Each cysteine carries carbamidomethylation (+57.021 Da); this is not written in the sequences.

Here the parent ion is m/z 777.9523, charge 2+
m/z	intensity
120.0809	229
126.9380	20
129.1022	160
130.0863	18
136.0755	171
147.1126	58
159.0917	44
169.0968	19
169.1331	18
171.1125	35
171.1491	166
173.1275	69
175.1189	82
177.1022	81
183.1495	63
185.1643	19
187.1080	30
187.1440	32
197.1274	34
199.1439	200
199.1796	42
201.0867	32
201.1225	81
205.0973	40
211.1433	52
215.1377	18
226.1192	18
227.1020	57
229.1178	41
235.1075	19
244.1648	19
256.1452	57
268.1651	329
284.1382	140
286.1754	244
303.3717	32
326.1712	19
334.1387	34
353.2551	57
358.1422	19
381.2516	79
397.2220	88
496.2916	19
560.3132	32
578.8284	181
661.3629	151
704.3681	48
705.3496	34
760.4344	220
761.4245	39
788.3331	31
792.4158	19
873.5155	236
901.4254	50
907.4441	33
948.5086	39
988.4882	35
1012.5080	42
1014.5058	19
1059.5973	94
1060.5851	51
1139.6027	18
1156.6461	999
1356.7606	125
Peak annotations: 175.12 is y1; 560.31 is y5; 661.36 is y6; 760.43 is y7; 873.52 is y8; 1059.60 is y9; 1156.65 is y10; 578.83 is y10(2+); 1356.76 is y12; 199.14 is b2; 286.18 is b3; 268.17 is b3-H2O; 381.25 is b4-H2O; 171.15 is a2; 169.10 is VS-H2O internal; 171.11 is AV internal; 173.13 is SL-CO internal; 183.15 is LP-CO internal; 187.11 is VS internal; 201.12 is SL internal; 211.14 is LP internal; 256.15 is PW-CO internal; 284.14 is PW internal; 397.22 is LPW internal; 496.29 is PWLV internal; 159.09 is imm W
Assignment: VVSLPWLVTNTAVR - 0.99
Monoisotopic mass: 1553.8930 Da
Error: -1.9 ppm
Matched intensity: 69%
Bonds covered: 9 of 13
Order not shown by the fragments: N10-V13

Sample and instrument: Enzyme: trypsin. Ions fragmented via HCD.